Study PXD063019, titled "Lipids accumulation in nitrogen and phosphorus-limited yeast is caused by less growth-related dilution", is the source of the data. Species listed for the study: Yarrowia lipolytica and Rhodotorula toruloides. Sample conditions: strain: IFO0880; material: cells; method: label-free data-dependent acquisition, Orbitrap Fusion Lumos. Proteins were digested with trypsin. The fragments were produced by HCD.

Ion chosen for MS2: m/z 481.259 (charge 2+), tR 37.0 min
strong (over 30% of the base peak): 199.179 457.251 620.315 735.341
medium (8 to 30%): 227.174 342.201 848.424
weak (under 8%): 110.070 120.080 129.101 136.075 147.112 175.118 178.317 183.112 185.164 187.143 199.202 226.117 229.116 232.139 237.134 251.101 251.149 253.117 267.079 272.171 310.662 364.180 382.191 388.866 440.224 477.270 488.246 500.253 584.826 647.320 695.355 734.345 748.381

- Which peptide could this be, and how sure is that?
    LLDYPQGR 0.99

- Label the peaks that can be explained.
  immonium Y at 136.075; y1 at 175.118; a2 at 199.179; int(PQ) at 226.117; b2 at 227.174; int(LD) at 229.116; y2 at 232.139; y5^2+ at 310.662; b3 at 342.201; y4-17 at 440.224; y4 at 457.251; y5 at 620.315; y6 at 735.341; y7 at 848.424

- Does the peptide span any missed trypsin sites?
  No, none.

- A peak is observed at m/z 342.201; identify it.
  Peak m/z 342.201 -> b3: the first 3 residues (LLD), charge 1+.

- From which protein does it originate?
  Armadillo-type fold domain containing protein (Rt10032_c01g0297, A0A511K7G4, Rhodotorula toruloides), residues 2357 to 2364; it is shared, with other genes numbering 3.

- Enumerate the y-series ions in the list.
  y1, y2, y4, y5, y6 and y7.